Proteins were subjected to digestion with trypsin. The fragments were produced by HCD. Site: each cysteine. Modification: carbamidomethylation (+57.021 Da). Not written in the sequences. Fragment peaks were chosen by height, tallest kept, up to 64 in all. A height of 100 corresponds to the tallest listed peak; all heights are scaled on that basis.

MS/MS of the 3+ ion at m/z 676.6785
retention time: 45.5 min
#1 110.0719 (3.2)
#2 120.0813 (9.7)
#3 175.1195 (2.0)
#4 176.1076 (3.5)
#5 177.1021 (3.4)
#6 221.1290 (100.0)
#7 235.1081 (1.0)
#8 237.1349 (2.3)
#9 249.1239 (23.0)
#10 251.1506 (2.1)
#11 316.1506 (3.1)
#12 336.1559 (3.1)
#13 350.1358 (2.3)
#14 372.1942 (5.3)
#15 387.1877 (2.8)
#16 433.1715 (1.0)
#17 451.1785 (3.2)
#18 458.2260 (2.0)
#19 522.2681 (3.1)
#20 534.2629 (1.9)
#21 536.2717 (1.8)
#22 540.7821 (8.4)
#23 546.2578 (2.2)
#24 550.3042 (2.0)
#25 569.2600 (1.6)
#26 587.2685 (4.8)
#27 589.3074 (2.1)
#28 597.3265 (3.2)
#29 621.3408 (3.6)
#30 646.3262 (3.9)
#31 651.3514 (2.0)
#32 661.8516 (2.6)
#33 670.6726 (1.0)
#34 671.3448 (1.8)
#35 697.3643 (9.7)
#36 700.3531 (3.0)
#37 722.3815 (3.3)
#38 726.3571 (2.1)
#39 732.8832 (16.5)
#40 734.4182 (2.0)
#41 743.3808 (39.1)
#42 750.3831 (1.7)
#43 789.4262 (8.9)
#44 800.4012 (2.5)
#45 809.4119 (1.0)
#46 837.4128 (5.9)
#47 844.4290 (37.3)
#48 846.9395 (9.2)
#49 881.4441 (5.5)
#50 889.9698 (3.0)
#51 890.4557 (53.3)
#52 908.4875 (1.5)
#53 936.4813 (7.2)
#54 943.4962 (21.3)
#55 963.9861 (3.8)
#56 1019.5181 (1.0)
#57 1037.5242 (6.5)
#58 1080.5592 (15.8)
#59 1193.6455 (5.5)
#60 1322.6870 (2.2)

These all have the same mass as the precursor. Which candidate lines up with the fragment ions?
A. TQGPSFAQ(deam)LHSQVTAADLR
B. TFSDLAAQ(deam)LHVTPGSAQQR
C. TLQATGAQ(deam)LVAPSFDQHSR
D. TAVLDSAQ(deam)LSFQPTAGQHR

Select B (TFSDLAAQ(deam)LHVTPGSAQQR). Compare the matched b and y ions: 2 for A, 22 for B, 2 for C and 2 for D.

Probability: 99%
Interpreted peaks:
* 175.1195 = y1 +R
* 589.3074 = y5
* 646.3262 = y6 +G
* 743.3808 = y7 +P
* 372.1942 = y7²⁺
* 844.4290 = y8 +T
* 943.4962 = y9 +V
* 1080.5592 = y10 +H
* 540.7821 = y10²⁺
* 1193.6455 = y11 +L
* 597.3265 = y11²⁺
* 1322.6870 = y12 +Q(deam)
* 661.8516 = y12²⁺
* 697.3643 = y13²⁺ +A
* 732.8832 = y14²⁺ +A
* 789.4262 = y15²⁺ +L
* 846.9395 = y16²⁺ +D
* 890.4557 = y17²⁺ +S
* 963.9861 = y18²⁺ +F
* 249.1239 = b2 +TF
* 336.1559 = b3 +S
* 451.1785 = b4 +D
* 726.3571 = y7-NH3
* 881.4441 = y17-H2O²⁺
* 433.1715 = b4-H2O
* 546.2578 = b5-H2O
* 534.2629 = b10-H2O²⁺
* 221.1290 = a2
* 670.6726 = prec-H2O³⁺
* 235.1081 = internal FS
* 237.1349 = internal HV
* 251.1506 = internal LH
* 316.1506 = internal SDL
* 350.1358 = internal FSD
* 387.1877 = internal SDLA
* 110.0719 = immonium H
* 120.0813 = immonium F